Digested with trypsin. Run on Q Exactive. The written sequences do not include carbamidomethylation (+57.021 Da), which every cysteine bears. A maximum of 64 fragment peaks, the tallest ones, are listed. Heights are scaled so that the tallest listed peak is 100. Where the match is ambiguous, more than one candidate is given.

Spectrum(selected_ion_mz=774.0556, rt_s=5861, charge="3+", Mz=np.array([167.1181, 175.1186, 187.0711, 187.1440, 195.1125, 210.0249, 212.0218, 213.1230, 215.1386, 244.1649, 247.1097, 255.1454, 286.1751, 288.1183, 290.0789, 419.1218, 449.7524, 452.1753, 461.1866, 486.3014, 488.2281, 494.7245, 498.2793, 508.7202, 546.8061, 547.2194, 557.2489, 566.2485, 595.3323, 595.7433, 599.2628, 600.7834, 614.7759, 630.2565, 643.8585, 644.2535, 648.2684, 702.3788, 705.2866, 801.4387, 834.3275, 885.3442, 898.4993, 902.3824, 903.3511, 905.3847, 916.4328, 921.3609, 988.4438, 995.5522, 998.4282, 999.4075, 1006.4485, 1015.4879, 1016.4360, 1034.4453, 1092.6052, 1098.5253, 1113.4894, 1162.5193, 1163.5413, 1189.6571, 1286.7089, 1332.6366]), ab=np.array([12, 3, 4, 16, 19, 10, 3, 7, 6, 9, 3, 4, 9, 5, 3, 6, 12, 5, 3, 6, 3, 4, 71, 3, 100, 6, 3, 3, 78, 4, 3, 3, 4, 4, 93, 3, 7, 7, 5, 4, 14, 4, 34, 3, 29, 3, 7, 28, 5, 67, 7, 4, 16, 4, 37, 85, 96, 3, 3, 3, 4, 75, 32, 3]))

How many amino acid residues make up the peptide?
21 amino acid residues.

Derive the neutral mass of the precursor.
2319.145 Da, found by subtracting 1.00728 from the m/z and multiplying the difference by 3.

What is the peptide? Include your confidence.
KCEETGESLPPPPPVSELTPR
How sure: 0.99

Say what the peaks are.
  167.1181 internal-PP-CO
  175.1186 y1
  187.0711 internal-GE
  187.1440 internal-LT-CO
  195.1125 internal-PP
  215.1386 internal-LT
  255.1454 y2-NH3
  288.1183 internal-ETG
  290.0789 internal-CE
  419.1218 internal-CEE
  449.7524 y8²⁺
  452.1753 b8-H2O²⁺
  461.1866 b8²⁺
  486.3014 y4
  498.2793 y9²⁺
  508.7202 b9-H2O²⁺
  546.8061 y10²⁺
  547.2194 b4
  557.2489 b10-H2O²⁺
  566.2485 b10²⁺
  595.3323 y11²⁺
  614.7759 b11²⁺
  630.2565 b5-H2O
  643.8585 y12²⁺
  648.2684 b5
  702.3788 y6
  705.2866 b6
  801.4387 y7
  834.3275 b7
  898.4993 y8
  903.3511 b8-H2O
  921.3609 b8
  995.5522 y9
  1006.4485 a9
  1016.4360 b9-H2O
  1034.4453 b9
  1092.6052 y10
  1113.4894 b10-H2O
  1189.6571 y11
  1286.7089 y12

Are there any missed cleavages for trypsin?
After K1; 1 in total.

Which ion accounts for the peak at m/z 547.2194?
Assignment for m/z 547.2194: b4, i.e. the first 4 residues (KCEE), charge 1+.

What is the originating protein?
Phosphatidylethanolamine-binding protein (C3747_12g412, A0A2V2WTJ3, Trypanosoma cruzi), residues 184 to 204; the same sequence is also encoded elsewhere (other genes: 3).